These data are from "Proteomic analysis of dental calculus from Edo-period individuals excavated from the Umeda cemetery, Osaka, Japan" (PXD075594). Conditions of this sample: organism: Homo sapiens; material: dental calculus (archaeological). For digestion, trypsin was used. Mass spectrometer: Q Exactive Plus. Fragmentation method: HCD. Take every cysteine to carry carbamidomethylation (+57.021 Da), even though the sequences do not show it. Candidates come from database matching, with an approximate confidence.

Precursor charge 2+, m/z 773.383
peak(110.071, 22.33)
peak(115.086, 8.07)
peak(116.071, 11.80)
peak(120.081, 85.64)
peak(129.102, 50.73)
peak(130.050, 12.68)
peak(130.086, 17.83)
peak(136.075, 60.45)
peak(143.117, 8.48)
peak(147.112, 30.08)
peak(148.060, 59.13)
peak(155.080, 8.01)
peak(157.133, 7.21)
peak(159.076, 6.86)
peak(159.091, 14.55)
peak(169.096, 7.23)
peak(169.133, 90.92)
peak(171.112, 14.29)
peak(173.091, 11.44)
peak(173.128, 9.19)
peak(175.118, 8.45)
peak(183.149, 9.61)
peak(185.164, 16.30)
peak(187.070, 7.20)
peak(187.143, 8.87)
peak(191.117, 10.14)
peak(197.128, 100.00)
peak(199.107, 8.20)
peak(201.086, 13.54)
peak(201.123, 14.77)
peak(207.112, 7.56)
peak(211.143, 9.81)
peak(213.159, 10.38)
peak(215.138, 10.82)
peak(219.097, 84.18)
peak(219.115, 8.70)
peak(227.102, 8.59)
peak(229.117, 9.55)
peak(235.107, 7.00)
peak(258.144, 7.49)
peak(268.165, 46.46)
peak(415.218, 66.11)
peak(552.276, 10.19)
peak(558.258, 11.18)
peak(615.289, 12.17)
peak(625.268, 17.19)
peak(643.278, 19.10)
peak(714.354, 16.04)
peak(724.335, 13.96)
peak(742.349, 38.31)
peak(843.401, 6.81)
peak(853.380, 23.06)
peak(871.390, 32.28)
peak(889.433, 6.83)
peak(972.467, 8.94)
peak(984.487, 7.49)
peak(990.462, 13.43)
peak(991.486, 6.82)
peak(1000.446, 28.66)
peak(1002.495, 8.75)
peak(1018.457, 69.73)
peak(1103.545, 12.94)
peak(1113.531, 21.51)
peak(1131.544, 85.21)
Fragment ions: Imm-H at 110.071 | Imm-F at 120.081 | y1-H2O at 130.050 | internal VA-CO at 143.117 | y1 at 148.060 | internal PV-CO at 169.133 | internal VA at 171.112 | a2 at 173.091 | internal LP-CO at 183.149 | internal PV at 197.128 | b2 at 201.086 | internal VE-CO at 201.123 | internal LP at 211.143 | y2 at 219.097 | internal VE at 229.117 | internal PVA at 268.165 | y4 at 415.218 | a6 at 615.289 | b6-H2O at 625.268 | b6 at 643.278 | a7 at 714.354 | b7-H2O at 724.335 | b7 at 742.349 | a8 at 843.401 | b8-H2O at 853.380 | b8 at 871.390 | a9 at 990.462 | b9-H2O at 1000.446 | b9 at 1018.457 | a10 at 1103.545 | b10-H2O at 1113.531 | b10 at 1131.544
Suggested sequence: EAGFTHVEFLPVAE 99%
PTMs: none; Molecular formula: C72H104N16O22; Calculated monoisotopic mass: 1544.7511 Da; Precursor neutral mass: 1544.751 Da; Cleavage: one end was not made by the enzyme